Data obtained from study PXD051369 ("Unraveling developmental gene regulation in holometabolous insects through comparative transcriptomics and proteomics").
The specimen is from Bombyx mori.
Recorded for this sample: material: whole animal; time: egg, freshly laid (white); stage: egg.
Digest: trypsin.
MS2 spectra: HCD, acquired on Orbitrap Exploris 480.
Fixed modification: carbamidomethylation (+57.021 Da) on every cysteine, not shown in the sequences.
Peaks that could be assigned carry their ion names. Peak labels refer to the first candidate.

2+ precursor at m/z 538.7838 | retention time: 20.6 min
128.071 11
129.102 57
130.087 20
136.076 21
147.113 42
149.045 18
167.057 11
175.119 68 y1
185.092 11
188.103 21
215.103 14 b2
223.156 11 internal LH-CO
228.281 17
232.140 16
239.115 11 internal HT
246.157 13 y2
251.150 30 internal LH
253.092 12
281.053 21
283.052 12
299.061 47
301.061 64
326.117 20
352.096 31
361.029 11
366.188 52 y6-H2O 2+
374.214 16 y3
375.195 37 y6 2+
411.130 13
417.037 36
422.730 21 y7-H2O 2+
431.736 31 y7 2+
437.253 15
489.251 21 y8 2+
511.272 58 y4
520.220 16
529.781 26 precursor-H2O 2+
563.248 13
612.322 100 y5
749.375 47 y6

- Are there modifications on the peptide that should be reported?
  Modifications to report: none.

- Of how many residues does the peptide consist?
  It has 9 residues.

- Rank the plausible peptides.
  VDLHTHQAR
P(correct): 99%

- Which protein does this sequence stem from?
  Ribosome-binding protein 1 (A0A8R2DL96), residues 429 to 437; number of other genes with the same peptide: 2.

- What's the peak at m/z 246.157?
  m/z 246.157 is identified as y2, representing the last 2 residues (AR), charge 1+.

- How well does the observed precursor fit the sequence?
  Error in ppm: +0.7 (calculated m/z 538.7834).

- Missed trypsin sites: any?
  No, none.